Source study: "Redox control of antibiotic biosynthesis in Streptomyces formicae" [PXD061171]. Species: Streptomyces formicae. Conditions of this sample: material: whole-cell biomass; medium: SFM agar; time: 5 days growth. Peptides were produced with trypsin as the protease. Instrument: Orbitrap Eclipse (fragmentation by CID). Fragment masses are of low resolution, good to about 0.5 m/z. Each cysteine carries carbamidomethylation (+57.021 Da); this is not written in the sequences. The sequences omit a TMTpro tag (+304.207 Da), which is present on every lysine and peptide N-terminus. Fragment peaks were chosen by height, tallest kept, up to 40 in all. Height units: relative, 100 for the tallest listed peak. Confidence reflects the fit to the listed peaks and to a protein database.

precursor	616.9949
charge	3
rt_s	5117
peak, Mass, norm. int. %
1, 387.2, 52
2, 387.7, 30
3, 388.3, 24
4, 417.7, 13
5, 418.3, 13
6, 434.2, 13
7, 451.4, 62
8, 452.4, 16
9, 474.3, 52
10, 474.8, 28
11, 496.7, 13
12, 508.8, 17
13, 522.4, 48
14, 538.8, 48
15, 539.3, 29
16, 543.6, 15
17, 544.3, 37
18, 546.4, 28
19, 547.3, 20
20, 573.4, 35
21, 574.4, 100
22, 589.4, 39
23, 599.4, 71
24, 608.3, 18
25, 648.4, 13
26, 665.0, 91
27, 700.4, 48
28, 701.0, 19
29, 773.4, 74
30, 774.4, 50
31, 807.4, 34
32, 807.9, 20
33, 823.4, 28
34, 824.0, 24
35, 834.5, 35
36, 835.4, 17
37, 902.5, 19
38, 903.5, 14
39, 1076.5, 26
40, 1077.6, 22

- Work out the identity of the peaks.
  434.2 = y4; 773.4 = y7; 387.2 = y7++; 902.5 = y8; 648.4 = b3; 834.5 = b4; 1076.5 = b6; 538.8 = b6++; 835.4 = b4 isotope; 903.5 = y8 isotope; 1077.6 = b6 isotope

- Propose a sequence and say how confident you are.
  VDEWLEPELSTAR
Estimated probability: 0.99

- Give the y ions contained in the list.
  y4, y7 and y8.

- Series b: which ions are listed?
  b3, b4 and b6.